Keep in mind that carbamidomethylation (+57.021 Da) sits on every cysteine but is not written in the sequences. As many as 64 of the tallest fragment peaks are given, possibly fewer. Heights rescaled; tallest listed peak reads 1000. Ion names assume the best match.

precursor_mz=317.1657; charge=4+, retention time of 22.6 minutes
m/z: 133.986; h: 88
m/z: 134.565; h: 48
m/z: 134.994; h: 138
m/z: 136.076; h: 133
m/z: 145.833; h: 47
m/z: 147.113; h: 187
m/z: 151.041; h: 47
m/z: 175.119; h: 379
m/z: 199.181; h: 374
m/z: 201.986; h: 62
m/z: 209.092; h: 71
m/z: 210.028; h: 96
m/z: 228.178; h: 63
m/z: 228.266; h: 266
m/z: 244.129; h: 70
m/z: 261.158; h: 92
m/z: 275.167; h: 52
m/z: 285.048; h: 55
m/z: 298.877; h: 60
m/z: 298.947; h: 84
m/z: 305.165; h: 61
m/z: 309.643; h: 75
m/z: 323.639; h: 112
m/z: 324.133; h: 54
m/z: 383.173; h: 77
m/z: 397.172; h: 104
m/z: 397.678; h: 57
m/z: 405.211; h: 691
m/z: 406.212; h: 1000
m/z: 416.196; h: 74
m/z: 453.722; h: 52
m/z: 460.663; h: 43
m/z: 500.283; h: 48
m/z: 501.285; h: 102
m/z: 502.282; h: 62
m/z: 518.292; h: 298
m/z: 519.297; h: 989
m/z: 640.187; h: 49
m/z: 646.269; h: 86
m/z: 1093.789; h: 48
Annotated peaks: [(147.113, "y1+ +K"), (261.158, "y2+ +N"), (324.133, "b3+ +GEH"), (646.269, "b6+ +GQH"), (323.639, "b6++"), (397.172, "b7++ +F"), (453.722, "b8++ +I"), (244.129, "y2-NH3+")]
Candidate: GEHGQHFIVNK 0.90
Formula: C56H84N18O16
Mass error: +1.9 ppm
Intensity explained: 12%
Measured neutral mass: 1264.634 Da
Residues whose order the peaks leave open: G1-H3, G4-H6

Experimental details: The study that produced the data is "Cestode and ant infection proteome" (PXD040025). This sample is of Temnothorax nylanderi origin. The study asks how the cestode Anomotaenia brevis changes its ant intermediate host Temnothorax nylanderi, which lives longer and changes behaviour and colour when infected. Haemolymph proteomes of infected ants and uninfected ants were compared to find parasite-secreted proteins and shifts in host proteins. The digest was prepared with trypsin. Acquisition details: instrument Q Exactive HF, fragmentation HCD.